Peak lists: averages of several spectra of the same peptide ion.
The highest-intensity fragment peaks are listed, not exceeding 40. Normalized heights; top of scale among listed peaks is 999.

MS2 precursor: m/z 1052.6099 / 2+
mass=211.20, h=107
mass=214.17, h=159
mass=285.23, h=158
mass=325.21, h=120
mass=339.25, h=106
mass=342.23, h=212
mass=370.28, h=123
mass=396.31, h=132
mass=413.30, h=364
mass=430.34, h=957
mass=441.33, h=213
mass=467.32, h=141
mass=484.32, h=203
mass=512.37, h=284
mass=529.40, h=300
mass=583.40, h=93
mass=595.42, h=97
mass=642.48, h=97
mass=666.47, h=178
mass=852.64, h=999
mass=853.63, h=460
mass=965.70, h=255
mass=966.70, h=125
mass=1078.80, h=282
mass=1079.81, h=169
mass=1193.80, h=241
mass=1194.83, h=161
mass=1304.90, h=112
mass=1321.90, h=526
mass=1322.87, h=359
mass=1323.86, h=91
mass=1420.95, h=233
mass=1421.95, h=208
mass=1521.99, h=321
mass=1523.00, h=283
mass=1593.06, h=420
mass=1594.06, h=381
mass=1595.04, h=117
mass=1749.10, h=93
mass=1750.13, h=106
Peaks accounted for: y4 (430.34), y5 +V (529.40), y6 +L (642.48), y8 +PL (852.64), y9 +L (965.70), y10 +L (1078.80), y11 +D (1193.80), y12 +Q (1321.90), y13 +V (1420.95), y14 +T (1521.99), y15 +A (1593.06), y17 +GV (1749.10), b3 +AAA (214.17), b4 +A (285.23), b6 +AG (413.30), b7 +V (512.37), b8 +A (583.40), y12-NH3 (1304.90), b5-NH3 (339.25), b6-NH3 (396.31), b9-H2O (666.47), a7 (484.32), y8+i (853.63), y9+i (966.70), y10+i (1079.81), y11+i (1194.83), y12+i (1322.87), y13+i (1421.95), y14+i (1523.00), y15+i (1594.06), y17+i (1750.13)
Rank 1: AAAAAGVATVQDLLPLLVPSAR (very high, 99%)
Share of listed intensity explained: 88% | Stretches of unproven order: P15-L16, P19-R22

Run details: Source organism: Zea mays. MS/MS fragmentation: HCD. MS2 resolution: low (0.5 m/z tolerance).